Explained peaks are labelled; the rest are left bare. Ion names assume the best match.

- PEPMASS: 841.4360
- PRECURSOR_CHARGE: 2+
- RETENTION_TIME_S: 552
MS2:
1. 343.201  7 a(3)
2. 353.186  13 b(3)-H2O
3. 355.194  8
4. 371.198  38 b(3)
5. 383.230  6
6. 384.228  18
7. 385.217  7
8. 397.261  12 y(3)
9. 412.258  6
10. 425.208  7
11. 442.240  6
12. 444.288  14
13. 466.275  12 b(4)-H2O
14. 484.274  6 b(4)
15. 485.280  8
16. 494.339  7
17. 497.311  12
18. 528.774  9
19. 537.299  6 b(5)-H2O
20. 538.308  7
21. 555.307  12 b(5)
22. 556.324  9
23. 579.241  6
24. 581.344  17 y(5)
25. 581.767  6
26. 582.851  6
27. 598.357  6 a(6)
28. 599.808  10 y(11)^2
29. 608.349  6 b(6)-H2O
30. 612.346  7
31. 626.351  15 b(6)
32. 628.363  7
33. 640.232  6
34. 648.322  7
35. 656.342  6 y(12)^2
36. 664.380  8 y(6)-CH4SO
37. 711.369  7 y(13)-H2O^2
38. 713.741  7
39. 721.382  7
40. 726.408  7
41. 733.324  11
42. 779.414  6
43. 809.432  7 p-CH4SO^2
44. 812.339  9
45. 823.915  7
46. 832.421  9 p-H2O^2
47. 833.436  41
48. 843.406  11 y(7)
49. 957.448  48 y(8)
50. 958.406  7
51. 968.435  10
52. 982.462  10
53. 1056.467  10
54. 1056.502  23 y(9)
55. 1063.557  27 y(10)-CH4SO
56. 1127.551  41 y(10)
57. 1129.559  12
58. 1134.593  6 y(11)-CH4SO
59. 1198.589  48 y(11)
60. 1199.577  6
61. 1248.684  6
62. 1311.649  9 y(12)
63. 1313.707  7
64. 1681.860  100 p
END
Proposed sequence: ELQLAAVNDM(+15.99)SPHIK
Confidence: 99%
PTMs: oxidation on M10
Elemental formula: C72H120N20O24S
Precursor mass error: +4.1 ppm
Intensity explained: 60%
Bond coverage: 8 of 14
Stretches of unproven order: E1-Q3, D9-M10, S11-P12, H13-K15

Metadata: Peptides were generated by digestion with trypsin.